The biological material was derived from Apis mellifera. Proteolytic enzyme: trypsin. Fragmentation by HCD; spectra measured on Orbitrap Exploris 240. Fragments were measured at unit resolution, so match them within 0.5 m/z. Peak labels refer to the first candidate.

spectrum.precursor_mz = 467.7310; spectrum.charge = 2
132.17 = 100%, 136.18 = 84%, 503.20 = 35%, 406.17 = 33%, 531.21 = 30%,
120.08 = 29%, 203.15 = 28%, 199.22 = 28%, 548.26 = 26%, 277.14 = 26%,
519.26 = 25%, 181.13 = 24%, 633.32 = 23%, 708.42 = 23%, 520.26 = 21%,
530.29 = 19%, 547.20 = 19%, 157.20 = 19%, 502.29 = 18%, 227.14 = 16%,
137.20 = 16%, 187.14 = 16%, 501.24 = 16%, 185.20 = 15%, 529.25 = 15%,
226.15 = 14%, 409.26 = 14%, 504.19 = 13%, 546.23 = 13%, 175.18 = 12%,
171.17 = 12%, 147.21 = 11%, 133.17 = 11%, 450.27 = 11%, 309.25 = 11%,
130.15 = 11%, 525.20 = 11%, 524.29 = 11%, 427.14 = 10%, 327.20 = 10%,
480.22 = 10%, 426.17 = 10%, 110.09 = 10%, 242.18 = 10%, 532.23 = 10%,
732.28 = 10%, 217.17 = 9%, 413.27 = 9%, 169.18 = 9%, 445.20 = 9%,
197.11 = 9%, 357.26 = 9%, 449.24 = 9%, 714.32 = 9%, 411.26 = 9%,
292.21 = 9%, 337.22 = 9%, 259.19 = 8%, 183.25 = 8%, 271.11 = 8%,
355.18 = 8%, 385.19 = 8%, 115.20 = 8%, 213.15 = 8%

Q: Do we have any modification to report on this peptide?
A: Yes, it has oxidation on M1.

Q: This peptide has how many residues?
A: The peptide is 8 residues long.

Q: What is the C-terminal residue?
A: L/I = leucine or isoleucine.

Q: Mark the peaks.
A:
- y1, 132.17
- y2, 203.15
- b2, 277.14
- b3, 406.17
- b4, 519.26
- b5, 633.32
- b6, 732.28
- y1-NH3, 115.20
- y2-H2O, 185.20
- b2-H2O, 259.19
- b4-H2O, 501.24
- b6-H2O, 714.32
- a1, 120.08

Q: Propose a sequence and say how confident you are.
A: M(ox)EELNVAL (99%)

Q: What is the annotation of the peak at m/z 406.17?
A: m/z 406.17 is due to b3, that is, the first 3 residues (MEE), charge 1+.